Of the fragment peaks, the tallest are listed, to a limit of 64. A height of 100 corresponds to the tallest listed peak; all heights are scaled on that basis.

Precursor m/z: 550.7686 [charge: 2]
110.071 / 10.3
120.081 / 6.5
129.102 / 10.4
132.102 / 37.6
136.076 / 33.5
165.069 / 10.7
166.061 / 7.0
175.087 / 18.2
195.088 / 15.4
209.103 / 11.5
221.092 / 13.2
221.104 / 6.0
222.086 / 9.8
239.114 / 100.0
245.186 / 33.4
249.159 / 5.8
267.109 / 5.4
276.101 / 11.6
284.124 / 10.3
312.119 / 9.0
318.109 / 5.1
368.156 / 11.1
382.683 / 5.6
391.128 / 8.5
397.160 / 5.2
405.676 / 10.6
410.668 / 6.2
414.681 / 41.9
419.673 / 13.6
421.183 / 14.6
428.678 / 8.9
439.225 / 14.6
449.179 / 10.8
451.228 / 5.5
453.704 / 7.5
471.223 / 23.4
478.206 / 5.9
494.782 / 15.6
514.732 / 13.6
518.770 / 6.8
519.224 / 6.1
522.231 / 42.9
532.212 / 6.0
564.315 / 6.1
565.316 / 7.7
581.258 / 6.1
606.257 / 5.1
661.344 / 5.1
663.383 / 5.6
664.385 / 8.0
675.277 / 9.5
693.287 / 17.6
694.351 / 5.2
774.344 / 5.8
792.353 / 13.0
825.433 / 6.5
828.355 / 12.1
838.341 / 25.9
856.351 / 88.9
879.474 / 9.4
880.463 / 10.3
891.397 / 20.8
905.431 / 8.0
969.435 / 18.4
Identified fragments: [(132.102, "y1+"), (245.186, "y2+"), (825.433, "y7+"), (276.101, "b2+"), (391.128, "b3+"), (519.224, "b4+"), (606.257, "b5+"), (693.287, "b6+"), (856.351, "b7+"), (428.678, "b7++"), (969.435, "b8+"), (675.277, "b6-H2O+"), (792.353, "b7-CH4SO+"), (838.341, "b7-H2O+"), (419.673, "b7-H2O++"), (905.431, "b8-CH4SO+"), (828.355, "a7+"), (518.770, "parent-CH4SO++"), (136.076, "Y immonium")]
Matches:
#1 M[+15.9949]QDKSSYLL, very strong, 99%
Modifications: oxidation on M1; Elemental formula: C47H77N11O17S; Calculated monoisotopic mass: 1099.5220 Da; Intensity explained: 38%; Bonds covered: 7 of 8; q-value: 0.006; Protein match: Dedicator of cytokinesis protein 9 (DOCK9, Q9BZ29); Protein positions: 253-261; Organism: Homo sapiens; Neutral mass: 1099.523 Da

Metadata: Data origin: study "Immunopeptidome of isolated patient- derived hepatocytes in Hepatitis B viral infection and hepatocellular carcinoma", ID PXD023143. The sample comes from Homo sapiens. Experimental condition: extract: HLA-I bound peptides (immunoprecipitation). No enzymatic digestion preceded the measurement of these peptides. Fragment spectra were generated by HCD and measured on Orbitrap Fusion Lumos.